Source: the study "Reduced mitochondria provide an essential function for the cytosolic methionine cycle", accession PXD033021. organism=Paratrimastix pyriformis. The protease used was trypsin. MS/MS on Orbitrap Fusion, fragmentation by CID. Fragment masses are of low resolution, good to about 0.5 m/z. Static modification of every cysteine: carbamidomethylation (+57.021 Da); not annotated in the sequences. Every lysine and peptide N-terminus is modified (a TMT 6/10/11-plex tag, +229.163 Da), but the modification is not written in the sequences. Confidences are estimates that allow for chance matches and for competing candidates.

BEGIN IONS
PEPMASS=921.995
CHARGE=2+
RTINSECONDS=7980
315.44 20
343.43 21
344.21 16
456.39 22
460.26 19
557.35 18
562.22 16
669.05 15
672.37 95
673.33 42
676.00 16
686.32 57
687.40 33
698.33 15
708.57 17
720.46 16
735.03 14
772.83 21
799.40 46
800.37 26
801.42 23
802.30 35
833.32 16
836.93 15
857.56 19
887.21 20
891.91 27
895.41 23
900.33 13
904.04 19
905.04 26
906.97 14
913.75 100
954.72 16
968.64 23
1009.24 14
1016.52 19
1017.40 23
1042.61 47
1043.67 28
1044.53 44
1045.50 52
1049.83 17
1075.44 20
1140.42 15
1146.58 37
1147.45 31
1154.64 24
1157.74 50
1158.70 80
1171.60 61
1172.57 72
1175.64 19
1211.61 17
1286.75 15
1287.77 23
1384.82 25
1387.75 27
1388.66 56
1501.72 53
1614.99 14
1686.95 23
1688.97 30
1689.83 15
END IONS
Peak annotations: b2 = 456.39; y3 = 460.26; b3 = 557.35; b4 = 672.37; b4+i = 673.33; y5 = 686.32; y5+i = 687.40; y6 = 799.40; y6+i = 800.37; b5 = 801.42; a7 = 1016.52; y8 = 1042.61; y8+i = 1043.67; b7 = 1044.53; y9-17 = 1154.64; b8 = 1157.74; y9 = 1171.60; y10 = 1286.75; y11 = 1387.75
Candidate peptides:
1) LLTDENELPEWVR 99%
Mods: only the fixed ones
Elemental formula: C80[13C]4H132N19[15N]O26
Calculated monoisotopic mass: 1841.9726 Da
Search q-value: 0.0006
Protein: Chromatin structure-remodeling complex subunit snf21 (PAPYR_6229, A0ABQ8UFR5)
Species: Paratrimastix pyriformis
Measured neutral mass: 1841.975 Da